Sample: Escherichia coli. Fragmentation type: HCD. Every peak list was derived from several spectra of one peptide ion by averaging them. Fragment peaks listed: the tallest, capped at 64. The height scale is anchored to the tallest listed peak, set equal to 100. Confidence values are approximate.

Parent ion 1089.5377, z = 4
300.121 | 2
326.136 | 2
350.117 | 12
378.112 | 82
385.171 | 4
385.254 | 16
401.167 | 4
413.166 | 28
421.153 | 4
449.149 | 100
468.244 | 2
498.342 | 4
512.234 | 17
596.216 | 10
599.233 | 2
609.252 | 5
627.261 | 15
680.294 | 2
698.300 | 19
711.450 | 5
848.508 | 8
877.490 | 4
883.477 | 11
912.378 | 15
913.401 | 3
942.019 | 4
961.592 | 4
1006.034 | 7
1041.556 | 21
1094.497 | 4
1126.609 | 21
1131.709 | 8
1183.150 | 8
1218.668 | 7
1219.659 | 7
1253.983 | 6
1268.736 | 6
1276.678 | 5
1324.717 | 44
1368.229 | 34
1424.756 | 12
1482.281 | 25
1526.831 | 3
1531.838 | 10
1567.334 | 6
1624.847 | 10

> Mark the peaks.
385.254 = y3 +PIR, 498.342 = y4 +I, 711.450 = y6 +NV, 848.508 = y7 +H, 961.592 = y8 +I, 1131.709 = y10 +GL, 1526.831 = y13 +EEH, 877.490 = y15^2+ +NI, 1006.034 = y17^2+ +EQ, 1041.556 = y18^2+ +A, 1126.609 = y20^2+ +AV, 1183.150 = y21^2+ +L, 1218.668 = y22^2+ +A, 1324.717 = y24^2+ +PD, 883.477 = y24^3+, 1368.229 = y25^2+ +S, 1424.756 = y26^2+ +I, 1482.281 = y27^2+ +D, 1567.334 = y29^2+ +AV, 1624.847 = y30^2+ +D, 1253.983 = y35^3+, 378.112 = b3 +C(+39.99)AY, 449.149 = b4 +A, 596.216 = b5 +F, 350.117 = a3, 421.153 = a4, 300.121 = internal SPD, 401.167 = internal DAVD, 413.166 = internal PDAE, 468.244 = internal PDALA, 512.234 = internal PDAEV, 627.261 = internal PDAEVD

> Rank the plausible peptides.
  C(+39.99)AYAFPDAEVDAVDISPDALAVAEQNIEEHGLIHNVIPIR | 99%